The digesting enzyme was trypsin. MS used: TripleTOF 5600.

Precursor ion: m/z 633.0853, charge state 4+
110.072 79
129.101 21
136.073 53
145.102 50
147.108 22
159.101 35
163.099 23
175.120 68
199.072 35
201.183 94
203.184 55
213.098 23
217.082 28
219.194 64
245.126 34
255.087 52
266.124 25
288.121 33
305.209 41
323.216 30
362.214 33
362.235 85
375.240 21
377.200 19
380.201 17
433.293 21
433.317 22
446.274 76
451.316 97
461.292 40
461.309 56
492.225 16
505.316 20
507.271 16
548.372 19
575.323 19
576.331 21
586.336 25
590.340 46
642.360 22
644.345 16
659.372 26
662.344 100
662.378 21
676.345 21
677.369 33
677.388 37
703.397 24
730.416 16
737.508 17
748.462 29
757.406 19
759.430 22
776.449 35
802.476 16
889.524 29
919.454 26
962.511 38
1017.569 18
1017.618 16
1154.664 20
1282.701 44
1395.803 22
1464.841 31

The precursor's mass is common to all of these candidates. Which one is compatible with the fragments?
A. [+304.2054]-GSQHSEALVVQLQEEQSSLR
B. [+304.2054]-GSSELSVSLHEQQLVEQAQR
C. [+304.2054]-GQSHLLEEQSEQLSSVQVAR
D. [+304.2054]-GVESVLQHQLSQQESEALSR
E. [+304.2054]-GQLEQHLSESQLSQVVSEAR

Answer: D ([+304.2054]-GVESVLQHQLSQQESEALSR).

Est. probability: 99%
Peak annotations: 175.120 (y1) | 375.240 (y3) | 446.274 (y4) | 575.323 (y5) | 662.344 (y6) | 919.454 (y8) | 362.235 (b1) | 461.309 (b2) | 590.340 (b3) | 677.369 (b4) | 776.449 (b5) | 889.524 (b6) | 1017.569 (b7) | 1154.664 (b8) | 1282.701 (b9) | 1395.803 (b10) | 245.126 (y2-NH3) | 644.345 (y6-H2O) | 659.372 (b4-H2O) | 288.121 (SEA internal) | 507.271 (LQHQ internal) | 110.072 (imm. H)